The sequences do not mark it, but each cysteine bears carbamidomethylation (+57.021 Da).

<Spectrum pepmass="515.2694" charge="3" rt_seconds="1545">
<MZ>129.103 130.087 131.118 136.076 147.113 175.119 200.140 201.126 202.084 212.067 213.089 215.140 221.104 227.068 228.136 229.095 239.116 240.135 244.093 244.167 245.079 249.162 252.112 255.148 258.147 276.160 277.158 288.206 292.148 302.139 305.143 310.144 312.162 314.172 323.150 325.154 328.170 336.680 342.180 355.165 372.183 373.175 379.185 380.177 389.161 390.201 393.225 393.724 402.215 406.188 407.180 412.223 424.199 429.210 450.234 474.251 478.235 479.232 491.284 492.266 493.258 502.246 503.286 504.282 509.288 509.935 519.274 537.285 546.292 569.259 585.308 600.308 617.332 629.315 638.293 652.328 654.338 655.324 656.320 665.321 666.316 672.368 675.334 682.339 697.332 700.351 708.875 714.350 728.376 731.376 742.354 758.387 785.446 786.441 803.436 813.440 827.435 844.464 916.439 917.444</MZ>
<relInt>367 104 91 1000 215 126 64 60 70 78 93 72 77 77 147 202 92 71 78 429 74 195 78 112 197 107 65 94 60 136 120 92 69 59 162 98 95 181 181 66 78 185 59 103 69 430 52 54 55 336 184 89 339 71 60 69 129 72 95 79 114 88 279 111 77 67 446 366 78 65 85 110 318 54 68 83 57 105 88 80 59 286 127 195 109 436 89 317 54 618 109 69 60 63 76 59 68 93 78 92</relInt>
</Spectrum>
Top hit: ANHTIYINNLNEK
Posterior probability: 0.99
Next best: n/a
Modifications: none; Elemental formula: C67H106N20O22; Theoretical neutral mass: 1542.7791 Da; Explained intensity: 58%; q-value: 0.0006
Peak labels: 129.103 -> y1-H2O; 130.087 -> y1-NH3; 136.076 -> immonium Y; 147.113 -> y1; 200.140 -> internal IN-CO; 215.140 -> internal TI; 221.104 -> internal HT-H2O; 228.136 -> internal IN; 229.095 -> internal NN; 239.116 -> internal HT; 244.093 -> internal NE; 249.162 -> internal IY-CO; 252.112 -> internal NH; 258.147 -> y2-H2O; 276.160 -> y2; 277.158 -> internal IY; 305.143 -> b3-H2O; 323.150 -> b3; 342.180 -> internal INN; 373.175 -> y3-NH3; 390.201 -> y3; 406.188 -> b4-H2O; 424.199 -> b4; 503.286 -> y4; 509.288 -> a5; 519.274 -> b5-H2O; 537.285 -> b5; 600.308 -> y5-NH3; 617.332 -> y5; 682.339 -> b6-H2O; 700.351 -> b6; 714.350 -> y6-NH3; 728.376 -> y12-NH3^2+; 731.376 -> y6; 813.440 -> b7; 827.435 -> y7-NH3; 844.464 -> y7

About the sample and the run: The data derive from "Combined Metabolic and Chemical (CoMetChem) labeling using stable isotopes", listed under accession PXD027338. Sample source (organism): Mus musculus. Sample conditions: strain: RAW 264.7; material: histones from macrophage cell nuclei; extract: acid extraction, chemical acetylation with 13C4,D6-acetic anhydride, tryptic digest; method: nano-LC-MS/MS, Orbitrap, DDA with inclusion list. Proteins were digested with trypsin. Acquired with HCD fragmentation.